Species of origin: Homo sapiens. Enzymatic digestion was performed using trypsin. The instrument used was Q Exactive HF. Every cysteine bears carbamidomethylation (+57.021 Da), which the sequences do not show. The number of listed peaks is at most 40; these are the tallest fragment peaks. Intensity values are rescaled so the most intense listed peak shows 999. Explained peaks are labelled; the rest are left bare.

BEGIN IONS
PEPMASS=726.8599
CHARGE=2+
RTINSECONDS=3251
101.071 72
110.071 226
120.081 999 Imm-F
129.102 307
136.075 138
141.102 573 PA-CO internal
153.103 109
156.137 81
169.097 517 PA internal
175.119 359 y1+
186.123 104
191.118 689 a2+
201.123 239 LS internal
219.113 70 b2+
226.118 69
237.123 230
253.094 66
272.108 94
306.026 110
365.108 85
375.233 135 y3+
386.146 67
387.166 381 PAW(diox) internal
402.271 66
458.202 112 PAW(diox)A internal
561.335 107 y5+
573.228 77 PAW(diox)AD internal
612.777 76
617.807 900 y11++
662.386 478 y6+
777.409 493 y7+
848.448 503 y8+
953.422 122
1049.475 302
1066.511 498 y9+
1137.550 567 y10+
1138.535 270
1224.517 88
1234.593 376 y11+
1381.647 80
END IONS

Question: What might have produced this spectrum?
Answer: AFPAW(diox)ADTSVLSR (90%)

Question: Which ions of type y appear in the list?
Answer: y1, y3, y5, y6, y7, y8, y9, y10 and y11.